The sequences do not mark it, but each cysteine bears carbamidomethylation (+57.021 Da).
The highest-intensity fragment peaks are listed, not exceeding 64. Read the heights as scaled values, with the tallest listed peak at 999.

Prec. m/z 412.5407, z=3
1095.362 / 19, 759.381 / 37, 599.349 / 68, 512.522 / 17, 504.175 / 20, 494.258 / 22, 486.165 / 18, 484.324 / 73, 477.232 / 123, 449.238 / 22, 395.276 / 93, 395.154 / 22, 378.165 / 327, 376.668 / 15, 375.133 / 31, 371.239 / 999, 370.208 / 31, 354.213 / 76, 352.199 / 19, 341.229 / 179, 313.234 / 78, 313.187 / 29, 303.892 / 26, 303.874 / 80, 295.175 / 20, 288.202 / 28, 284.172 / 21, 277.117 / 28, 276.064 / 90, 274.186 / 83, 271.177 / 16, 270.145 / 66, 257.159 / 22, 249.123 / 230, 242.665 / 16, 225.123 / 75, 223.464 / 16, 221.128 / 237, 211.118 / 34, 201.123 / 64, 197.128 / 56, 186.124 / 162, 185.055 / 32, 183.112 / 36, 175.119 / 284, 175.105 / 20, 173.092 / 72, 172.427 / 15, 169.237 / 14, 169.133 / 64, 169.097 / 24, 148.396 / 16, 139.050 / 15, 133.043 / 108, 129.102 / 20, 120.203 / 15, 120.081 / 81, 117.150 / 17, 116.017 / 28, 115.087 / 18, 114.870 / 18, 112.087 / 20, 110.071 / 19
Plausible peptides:
  TFEVCDLPVR (confidence 99%)
Mods: only the fixed ones; Elemental formula: C54H86N14O17S; Calculated monoisotopic mass: 1234.6016 Da; Precursor mass error: -1.1 ppm; Intensity explained: 70%; Bonds covered: 8 of 9; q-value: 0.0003; Protein's organism: Homo sapiens; Residues whose order the peaks leave open: T1-F2
Peak labels:
1095.362 / 19 "unknown", 759.381 / 37 "y6", 599.349 / 68 "y5", 512.522 / 17 "unknown", 504.175 / 20 "int. EVCD", 494.258 / 22 "unknown", 486.165 / 18 "unknown", 484.324 / 73 "y4", 477.232 / 123 "b4", 449.238 / 22 "a4", 395.276 / 93 "unknown", 395.154 / 22 "unknown", 378.165 / 327 "b3", 376.668 / 15 "unknown", 375.133 / 31 "int. VCD", 371.239 / 999 "y3", 370.208 / 31 "unknown", 354.213 / 76 "y3-NH3", 352.199 / 19 "unknown", 341.229 / 179 "unknown", 313.234 / 78 "unknown", 313.187 / 29 "unknown", 303.892 / 26 "unknown", 303.874 / 80 "unknown", 295.175 / 20 "unknown", 288.202 / 28 "unknown", 284.172 / 21 "unknown", 277.117 / 28 "int. FE", 276.064 / 90 "int. CD", 274.186 / 83 "y2", 271.177 / 16 "unknown", 270.145 / 66 "unknown", 257.159 / 22 "y2-NH3", 249.123 / 230 "b2", 242.665 / 16 "y4^2", 225.123 / 75 "unknown", 223.464 / 16 "unknown", 221.128 / 237 "a2", 211.118 / 34 "unknown", 201.123 / 64 "unknown", 197.128 / 56 "int. PV", 186.124 / 162 "y3^2", 185.055 / 32 "unknown", 183.112 / 36 "unknown", 175.119 / 284 "y1", 175.105 / 20 "unknown", 173.092 / 72 "unknown", 172.427 / 15 "unknown", 169.237 / 14 "unknown", 169.133 / 64 "int. PV-CO", 169.097 / 24 "unknown", 148.396 / 16 "unknown", 139.050 / 15 "unknown", 133.043 / 108 "Imm-C(cam)", 129.102 / 20 "unknown", 120.203 / 15 "unknown", 120.081 / 81 "Imm-F", 117.150 / 17 "unknown", 116.017 / 28 "unknown", 115.087 / 18 "unknown", 114.870 / 18 "unknown", 112.087 / 20 "Imm-R-NH3", 110.071 / 19 "unknown"

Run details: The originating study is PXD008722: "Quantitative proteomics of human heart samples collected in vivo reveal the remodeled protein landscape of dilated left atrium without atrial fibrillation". Sample origin: Homo sapiens. The digestion used trypsin. The mass spectrometer used was Q Exactive, with HCD as the fragmentation method.